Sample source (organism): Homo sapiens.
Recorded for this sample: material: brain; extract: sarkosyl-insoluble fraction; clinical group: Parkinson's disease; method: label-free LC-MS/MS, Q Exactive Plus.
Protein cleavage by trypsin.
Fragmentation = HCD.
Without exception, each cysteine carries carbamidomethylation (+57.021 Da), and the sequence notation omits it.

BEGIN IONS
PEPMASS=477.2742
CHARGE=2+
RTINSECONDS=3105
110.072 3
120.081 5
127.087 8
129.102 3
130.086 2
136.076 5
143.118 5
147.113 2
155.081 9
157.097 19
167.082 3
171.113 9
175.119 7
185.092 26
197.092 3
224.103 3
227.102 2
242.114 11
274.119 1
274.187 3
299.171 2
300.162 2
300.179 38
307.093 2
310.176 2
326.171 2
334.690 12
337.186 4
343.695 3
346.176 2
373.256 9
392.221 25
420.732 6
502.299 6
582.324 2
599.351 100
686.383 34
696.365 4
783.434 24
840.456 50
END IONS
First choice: IGPSPEVVR (very strong)
Mods: none
Molecular formula: C42H72N12O13
Calculated monoisotopic mass: 952.5342 Da
Precursor error: -0.3 ppm
Bonds covered: 8 of 8
Species: Homo sapiens
Peptide ends: one end was not made by the enzyme
Ion assignments:
y1: 175.119
y2: 274.187
y3: 373.256
y4: 502.299
y5: 599.351
y5²⁺: 300.179
y6: 686.383
y6²⁺: 343.695
y7: 783.434
y7²⁺: 392.221
y8: 840.456
y8²⁺: 420.732
b2: 171.113
y5-NH3: 582.324
y6-H2O²⁺: 334.690
b4-H2O: 337.186
a2: 143.118
GP-CO internal: 127.087
GP internal: 155.081
PS-CO internal: 157.097
PS-H2O internal: 167.082
PS internal: 185.092
GPS-H2O internal: 224.103
PE internal: 227.102
GPS internal: 242.114
PEV internal: 326.171